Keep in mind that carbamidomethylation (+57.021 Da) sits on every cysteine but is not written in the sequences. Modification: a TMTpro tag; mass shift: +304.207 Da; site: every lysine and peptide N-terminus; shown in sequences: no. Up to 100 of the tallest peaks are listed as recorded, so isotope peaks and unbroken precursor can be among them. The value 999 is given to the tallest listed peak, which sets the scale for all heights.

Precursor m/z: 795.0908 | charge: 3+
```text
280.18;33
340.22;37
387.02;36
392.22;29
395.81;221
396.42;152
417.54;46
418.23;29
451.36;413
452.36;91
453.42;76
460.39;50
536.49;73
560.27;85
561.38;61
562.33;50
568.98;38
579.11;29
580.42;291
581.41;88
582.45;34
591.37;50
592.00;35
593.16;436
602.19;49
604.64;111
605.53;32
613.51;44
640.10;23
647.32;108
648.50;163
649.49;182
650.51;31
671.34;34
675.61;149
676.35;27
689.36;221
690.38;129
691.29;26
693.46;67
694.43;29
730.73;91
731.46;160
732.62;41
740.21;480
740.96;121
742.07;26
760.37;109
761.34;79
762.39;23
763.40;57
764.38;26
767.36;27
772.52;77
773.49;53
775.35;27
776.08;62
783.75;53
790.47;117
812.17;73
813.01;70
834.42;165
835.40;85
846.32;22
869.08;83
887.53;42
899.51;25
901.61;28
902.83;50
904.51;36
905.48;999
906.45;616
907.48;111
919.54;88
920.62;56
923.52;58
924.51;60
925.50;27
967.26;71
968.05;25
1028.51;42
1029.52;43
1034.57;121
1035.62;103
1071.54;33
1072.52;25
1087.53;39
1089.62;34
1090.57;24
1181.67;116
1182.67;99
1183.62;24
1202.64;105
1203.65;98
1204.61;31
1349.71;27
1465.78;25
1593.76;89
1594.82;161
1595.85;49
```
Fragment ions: 451.36: y_1 | 580.42: y_2 | 693.46: y_3 | 790.47: y_4 | 395.81: y_4++ | 919.54: y_5 | 1034.57: y_6 | 1181.67: y_7 | 591.37: y_7++ | 740.21: y_10++ | 775.35: y_11++ | 763.40: b_4 | 834.42: b_5 | 905.48: b_6 | 1089.62: b_8 | 1202.64: b_9 | 1349.71: b_10 | 675.61: b_10++ | 1593.76: b_12 | 772.52: y_4-H2O | 901.61: y_5-H2O | 887.53: b_6-H2O | 1071.54: b_8-H2O | 593.16: b_9-H2O++ | 452.36: y_1 M+1 | 581.41: y_2 M+1 | 694.43: y_3 M+1 | 764.38: b_4 M+1 | 835.40: b_5 M+1 | 906.45: b_6 M+1 | 920.62: y_5 M+1 | 1072.52: b_8-H2O M+1 | 1090.57: b_8 M+1 | 1182.67: y_7 M+1 | 1203.65: b_9 M+1
First choice: AEEEAAPSIFDEPLEK [99%]
Modifications: only the fixed ones
Molecular formula: C94[13C]14H169N19[15N]4O36
Monoisotopic mass: 2382.2452 Da
Precursor mass error: +2.3 ppm
Bond coverage: 11 of 15
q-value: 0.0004
Protein match: Leiomodin-1 (Lmod1, A0A0G2K0D3)
Residues: 304-319
Species: Rattus norvegicus
Neutral mass: 2382.251 Da
Order not shown by the fragments: A1-E4, P7-S8

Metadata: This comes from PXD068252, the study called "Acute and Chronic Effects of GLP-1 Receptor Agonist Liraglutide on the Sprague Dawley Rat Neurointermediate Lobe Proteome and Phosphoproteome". Source organism: Rattus norvegicus. Sample details: material: neurointermediate lobe of pituitary; strain: Sprague Dawley; fraction: 10. Protease for the digest: trypsin. Instrument = Orbitrap Fusion Lumos; fragmentation = CID. MS2 resolution: low (0.5 m/z tolerance).